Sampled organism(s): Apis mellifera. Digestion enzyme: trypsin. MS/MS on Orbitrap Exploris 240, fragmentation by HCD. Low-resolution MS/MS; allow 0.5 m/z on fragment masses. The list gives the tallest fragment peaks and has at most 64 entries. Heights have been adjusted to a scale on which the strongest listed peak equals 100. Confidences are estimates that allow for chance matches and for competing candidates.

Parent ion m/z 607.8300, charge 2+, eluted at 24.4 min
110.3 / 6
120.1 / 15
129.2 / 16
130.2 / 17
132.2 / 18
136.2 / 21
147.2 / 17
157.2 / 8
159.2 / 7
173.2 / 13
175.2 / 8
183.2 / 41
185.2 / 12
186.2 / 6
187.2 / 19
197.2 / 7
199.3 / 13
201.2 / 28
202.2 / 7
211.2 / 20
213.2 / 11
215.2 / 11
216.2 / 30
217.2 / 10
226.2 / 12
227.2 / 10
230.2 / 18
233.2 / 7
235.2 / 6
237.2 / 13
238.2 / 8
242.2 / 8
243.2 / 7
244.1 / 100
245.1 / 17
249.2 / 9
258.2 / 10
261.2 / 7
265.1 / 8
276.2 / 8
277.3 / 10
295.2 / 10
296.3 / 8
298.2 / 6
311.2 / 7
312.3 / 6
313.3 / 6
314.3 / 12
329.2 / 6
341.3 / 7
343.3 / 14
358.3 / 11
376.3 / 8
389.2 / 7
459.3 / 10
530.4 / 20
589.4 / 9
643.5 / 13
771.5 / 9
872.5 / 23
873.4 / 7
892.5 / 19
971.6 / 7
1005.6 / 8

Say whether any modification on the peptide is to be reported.
No reportable modification.

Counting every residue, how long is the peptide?
The peptide is 11 residues long.

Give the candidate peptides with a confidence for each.
GWVTQIATNPK
Match probability: 99%

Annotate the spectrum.
y(1)	147.2
y(3)	358.3
y(4)	459.3
y(5)	530.4
y(6)	643.5
y(7)	771.5
y(8)	872.5
b(3)	343.3
y(1)-18	129.2
y(1)-17	130.2
y(3)-17	341.3
y(6)-18(2+)	313.3
a(2)	216.2
y(2)-18 or b(2)-18	226.2
b(2) or y(2)	244.1
immonium W	159.2
y(8) isotope	873.4

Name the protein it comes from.
Small ribosomal subunit protein RACK1 (409450, A0A7M7R3D0), residues 16 to 26.

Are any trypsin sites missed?
No site was missed.

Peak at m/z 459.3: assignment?
The peak at m/z 459.3 is y(4): the last 4 residues (TNPK), charge 1+.